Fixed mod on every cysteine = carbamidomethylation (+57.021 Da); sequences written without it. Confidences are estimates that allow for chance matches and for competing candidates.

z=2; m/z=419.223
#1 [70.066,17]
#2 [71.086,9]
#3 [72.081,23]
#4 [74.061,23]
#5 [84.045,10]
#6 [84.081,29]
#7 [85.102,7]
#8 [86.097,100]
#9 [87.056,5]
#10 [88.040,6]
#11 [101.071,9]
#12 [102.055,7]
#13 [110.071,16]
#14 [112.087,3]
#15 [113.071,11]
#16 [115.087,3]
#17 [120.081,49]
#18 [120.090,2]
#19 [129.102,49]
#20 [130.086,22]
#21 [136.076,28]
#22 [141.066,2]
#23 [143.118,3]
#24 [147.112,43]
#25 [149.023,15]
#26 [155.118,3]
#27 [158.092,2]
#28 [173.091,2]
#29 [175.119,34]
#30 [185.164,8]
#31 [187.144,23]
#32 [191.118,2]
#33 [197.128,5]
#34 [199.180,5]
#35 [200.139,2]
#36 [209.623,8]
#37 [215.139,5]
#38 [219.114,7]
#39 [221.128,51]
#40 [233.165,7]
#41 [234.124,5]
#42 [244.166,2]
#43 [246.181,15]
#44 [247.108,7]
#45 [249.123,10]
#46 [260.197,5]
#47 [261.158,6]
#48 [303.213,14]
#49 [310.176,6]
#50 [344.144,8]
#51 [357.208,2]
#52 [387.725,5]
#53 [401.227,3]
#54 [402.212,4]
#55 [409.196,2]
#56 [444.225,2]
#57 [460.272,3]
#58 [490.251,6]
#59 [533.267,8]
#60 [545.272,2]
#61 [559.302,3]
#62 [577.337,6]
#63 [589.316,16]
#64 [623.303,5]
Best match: TFVDEVK - confident
Molecular formula: C38H60N8O13
Calculated monoisotopic mass: 836.4280 Da
Matched intensity: 46%
Backbone bonds with an ion: 4 of 6
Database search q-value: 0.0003
Protein match: Alanine--tRNA ligase (A0A7M7QGL2)
Position in protein: 516-522
Peak identities:
#1 [70.066,17] ?
#2 [71.086,9] ?
#3 [72.081,23] imm. V
#4 [74.061,23] a(1)+
#5 [84.045,10] imm. E-H2O
#6 [84.081,29] imm. K-NH3
#7 [85.102,7] ?
#8 [86.097,100] ?
#9 [87.056,5] ?
#10 [88.040,6] imm. D
#11 [101.071,9] ?
#12 [102.055,7] imm. E
#13 [110.071,16] ?
#14 [112.087,3] ?
#15 [113.071,11] ?
#16 [115.087,3] ?
#17 [120.081,49] imm. F
#18 [120.090,2] ?
#19 [129.102,49] y(1)-H2O+
#20 [130.086,22] y(1)-NH3+
#21 [136.076,28] ?
#22 [141.066,2] ?
#23 [143.118,3] ?
#24 [147.112,43] y(1)+
#25 [149.023,15] ?
#26 [155.118,3] ?
#27 [158.092,2] ?
#28 [173.091,2] ?
#29 [175.119,34] ?
#30 [185.164,8] ?
#31 [187.144,23] ?
#32 [191.118,2] ?
#33 [197.128,5] ?
#34 [199.180,5] ?
#35 [200.139,2] ?
#36 [209.623,8] ?
#37 [215.139,5] ?
#38 [219.114,7] ?
#39 [221.128,51] a(2)+
#40 [233.165,7] ?
#41 [234.124,5] ?
#42 [244.166,2] ?
#43 [246.181,15] y(2)+
#44 [247.108,7] ?
#45 [249.123,10] b(2)+
#46 [260.197,5] ?
#47 [261.158,6] ?
#48 [303.213,14] ?
#49 [310.176,6] ?
#50 [344.144,8] VDE internal
#51 [357.208,2] y(3)-H2O+
#52 [387.725,5] ?
#53 [401.227,3] ?
#54 [402.212,4] ?
#55 [409.196,2] ?
#56 [444.225,2] ?
#57 [460.272,3] ?
#58 [490.251,6] y(4)+
#59 [533.267,8] ?
#60 [545.272,2] ?
#61 [559.302,3] ?
#62 [577.337,6] ?
#63 [589.316,16] y(5)+
#64 [623.303,5] ?

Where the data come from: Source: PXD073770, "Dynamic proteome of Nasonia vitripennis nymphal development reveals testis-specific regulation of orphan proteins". Material from Nasonia vitripennis was analysed. Protease for the digest: trypsin. The mass spectrometer used for acquisition was Q Exactive HF.